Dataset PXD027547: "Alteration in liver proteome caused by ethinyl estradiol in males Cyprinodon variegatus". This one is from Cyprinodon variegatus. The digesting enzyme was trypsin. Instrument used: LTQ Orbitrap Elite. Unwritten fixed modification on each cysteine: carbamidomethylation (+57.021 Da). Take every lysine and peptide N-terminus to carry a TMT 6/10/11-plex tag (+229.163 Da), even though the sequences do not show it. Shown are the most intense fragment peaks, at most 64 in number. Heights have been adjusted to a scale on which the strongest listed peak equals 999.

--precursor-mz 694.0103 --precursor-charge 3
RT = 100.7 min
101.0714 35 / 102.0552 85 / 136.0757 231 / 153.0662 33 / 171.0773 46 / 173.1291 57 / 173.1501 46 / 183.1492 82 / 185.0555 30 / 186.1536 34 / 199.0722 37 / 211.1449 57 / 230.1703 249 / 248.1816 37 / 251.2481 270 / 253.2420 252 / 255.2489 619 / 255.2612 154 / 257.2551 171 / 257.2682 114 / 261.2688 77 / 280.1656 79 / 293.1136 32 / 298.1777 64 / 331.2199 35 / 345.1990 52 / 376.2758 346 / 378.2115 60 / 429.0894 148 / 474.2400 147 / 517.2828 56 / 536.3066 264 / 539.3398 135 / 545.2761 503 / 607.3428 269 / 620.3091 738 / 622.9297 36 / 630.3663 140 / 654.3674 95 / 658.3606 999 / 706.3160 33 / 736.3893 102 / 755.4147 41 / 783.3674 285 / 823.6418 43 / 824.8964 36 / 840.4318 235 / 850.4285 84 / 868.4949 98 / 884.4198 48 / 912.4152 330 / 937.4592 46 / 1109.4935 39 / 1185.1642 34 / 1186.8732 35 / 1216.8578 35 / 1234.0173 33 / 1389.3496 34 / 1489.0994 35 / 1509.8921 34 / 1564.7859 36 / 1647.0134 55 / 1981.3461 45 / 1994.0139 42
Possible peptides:
#1 TSSDYEQSLGEDYK (0.99)
Calculated monoisotopic mass: 2079.0050 Da
Intensity explained: 33%
Order not shown by the fragments: S2-D4, Q7-L9, G10-E11
Annotated peaks: 376.28 = y1; 539.34 = y2; 654.37 = y3; 840.43 = y5; 331.22 = b1; 620.31 = b4; 783.37 = b5; 912.42 = b6; 1109.49 = b8-H2O; 884.42 = a6; 101.07 = immonium Q; 102.06 = immonium E; 136.08 = immonium Y; 230.17 = tag ion
Apparently also in the isolation window: DEALPLSTSSNEACK, 3+, precursor 694.03. Ions: 474.24 = b2; 536.31 = y2; 545.28 = b3; 607.34 = y3; 658.36 = b4; 736.39 = y4; 755.41 = b5; 850.43 = y5; 868.49 = b6; 937.46 = y6